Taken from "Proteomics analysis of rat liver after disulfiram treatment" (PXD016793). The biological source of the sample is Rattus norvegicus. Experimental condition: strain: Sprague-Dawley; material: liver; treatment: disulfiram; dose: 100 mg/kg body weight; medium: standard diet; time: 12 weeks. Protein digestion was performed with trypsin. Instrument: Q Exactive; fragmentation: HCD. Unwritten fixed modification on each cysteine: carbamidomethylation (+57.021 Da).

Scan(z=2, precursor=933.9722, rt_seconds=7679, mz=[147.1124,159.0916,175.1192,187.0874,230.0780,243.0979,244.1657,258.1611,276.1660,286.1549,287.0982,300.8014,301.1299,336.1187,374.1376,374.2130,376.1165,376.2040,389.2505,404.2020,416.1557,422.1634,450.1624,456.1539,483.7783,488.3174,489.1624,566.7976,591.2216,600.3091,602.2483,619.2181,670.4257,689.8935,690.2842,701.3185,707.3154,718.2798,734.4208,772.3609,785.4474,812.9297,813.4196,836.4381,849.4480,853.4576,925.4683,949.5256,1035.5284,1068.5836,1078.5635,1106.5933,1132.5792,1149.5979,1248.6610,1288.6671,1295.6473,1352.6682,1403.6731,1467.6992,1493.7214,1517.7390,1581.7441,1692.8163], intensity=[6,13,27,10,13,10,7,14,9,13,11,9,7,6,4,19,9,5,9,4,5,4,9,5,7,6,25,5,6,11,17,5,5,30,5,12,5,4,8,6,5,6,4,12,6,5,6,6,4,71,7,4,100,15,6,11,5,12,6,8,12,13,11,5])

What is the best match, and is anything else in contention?
[+42.0106]-AEMDLVAELPRPEGAAR, probability 99%

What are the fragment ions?
175.1192	y1
374.2130	y4
600.3091	y6
853.4576	y8
483.7783	y9²⁺
689.8935	y13²⁺
812.9297	y15²⁺
243.0979	b2
374.1376	b3
489.1624	b4
602.2483	b5
701.3185	b6
772.3609	b7
1493.7214	b13
1692.8163	b16
836.4381	y8-NH3
949.5256	y9-NH3
1078.5635	y10-NH3
1149.5979	y11-NH3
1248.6610	y12-NH3
925.4683	p-NH3²⁺
376.1165	int(EMD)
Apparently also in the isolation window: VWNDGYPWDM[+15.9949]VVITR [z=2] - y2 276.1660, b2 286.1549, y3 389.2505, y4 488.3174, y6 734.4208, y7 849.4480, y8 1035.5284, y9 1132.5792, y10 1295.6473, y11 1352.6682, y12 1467.6992, y13 1581.7441